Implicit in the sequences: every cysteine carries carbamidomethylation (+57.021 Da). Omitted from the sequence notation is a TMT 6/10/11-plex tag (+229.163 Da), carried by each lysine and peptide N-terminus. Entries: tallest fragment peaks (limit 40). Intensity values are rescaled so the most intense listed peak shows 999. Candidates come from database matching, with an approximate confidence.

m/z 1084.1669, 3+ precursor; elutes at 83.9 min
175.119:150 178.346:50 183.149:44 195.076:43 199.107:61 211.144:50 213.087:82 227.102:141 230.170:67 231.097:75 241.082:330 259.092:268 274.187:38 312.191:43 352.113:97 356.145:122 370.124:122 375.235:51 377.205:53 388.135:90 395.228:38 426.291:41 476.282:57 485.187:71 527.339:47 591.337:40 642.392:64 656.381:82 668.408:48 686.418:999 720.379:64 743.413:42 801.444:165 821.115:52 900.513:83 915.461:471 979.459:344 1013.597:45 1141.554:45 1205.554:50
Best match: M(ox)LTESGDPEEEEEEEEELVDPLTTVR
Probability correct: 99%
Modifications: oxidation on M1; Calculated mass: 3249.4809 Da; Mass error: -0.6 ppm; Bond coverage: 13 of 25; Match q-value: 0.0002; Precursor neutral mass: 3249.479 Da
Identified fragments: 686.418: y6; 915.461: b7-CH4SO; 979.459: b7; 241.082: int EE-H2O; 259.092: int EE; 801.444: y7; 175.119: y1; 227.102: int PE; 356.145: int PEE; 370.124: int EEE-H2O; 388.135: int EEE; 900.513: y8; 656.381: b4-CH4SO; 213.087: int DP; 231.097: int TE; 485.187: int PEEE; 230.170: whole tag; 720.379: b4; 199.107: int PE-CO; 476.282: y4; 377.205: b1; 375.235: y3; 211.144: int PL; 1205.554: b9; 668.408: y6-H2O; 527.339: b3-CH4SO; 1013.597: y9; 1141.554: b9-CH4SO; 183.149: int PL-CO; 312.191: int PLT; 743.413: b5-CH4SO; 426.291: b2-CH4SO; 591.337: b3; 274.187: y2

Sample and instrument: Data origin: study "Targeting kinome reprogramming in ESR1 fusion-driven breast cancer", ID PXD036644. The study's record names Homo sapiens and Mus musculus. Recorded for this sample: material: patient-derived xenograft tumor; clinical group: ER-positive breast cancer; fraction: 04. Protease for the digest: trypsin. Measured on LTQ Orbitrap (HCD).